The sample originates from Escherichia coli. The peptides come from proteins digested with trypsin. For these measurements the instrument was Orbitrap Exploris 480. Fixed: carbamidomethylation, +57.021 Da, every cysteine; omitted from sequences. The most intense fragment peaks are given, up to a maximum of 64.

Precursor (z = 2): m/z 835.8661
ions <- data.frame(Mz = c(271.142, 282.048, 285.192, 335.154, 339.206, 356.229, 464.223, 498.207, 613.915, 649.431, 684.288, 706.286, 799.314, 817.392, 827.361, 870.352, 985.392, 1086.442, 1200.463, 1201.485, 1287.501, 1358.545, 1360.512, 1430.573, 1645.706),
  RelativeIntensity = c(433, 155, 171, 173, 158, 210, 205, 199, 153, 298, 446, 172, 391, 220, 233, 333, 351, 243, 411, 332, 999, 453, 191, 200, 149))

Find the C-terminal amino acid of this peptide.
R (arginine).

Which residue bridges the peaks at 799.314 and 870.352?
Difference 71.038, in line with alanine (A) (residue mass 71.037).

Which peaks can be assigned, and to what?
y2+: 335.15
y3+: 498.21
y4+: 684.29
y5+: 799.31
y6+: 870.35
y7+: 985.39
y8+: 1086.44
y9+: 1200.46
y10+: 1287.50
y11+: 1358.55
y12-H2O++: 706.29
parent-NH3++: 827.36

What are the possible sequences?
* IGAAASNTN[Deamidated]ADWYCR, probability 98%

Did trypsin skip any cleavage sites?
Zero.

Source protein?
CDP-diacylglycerol--serine O-phosphatidyltransferase PssA (pssA, P23830), residues 97 to 111.

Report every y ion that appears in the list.
y2, y3, y4, y5, y6, y7, y8, y9, y10 and y11.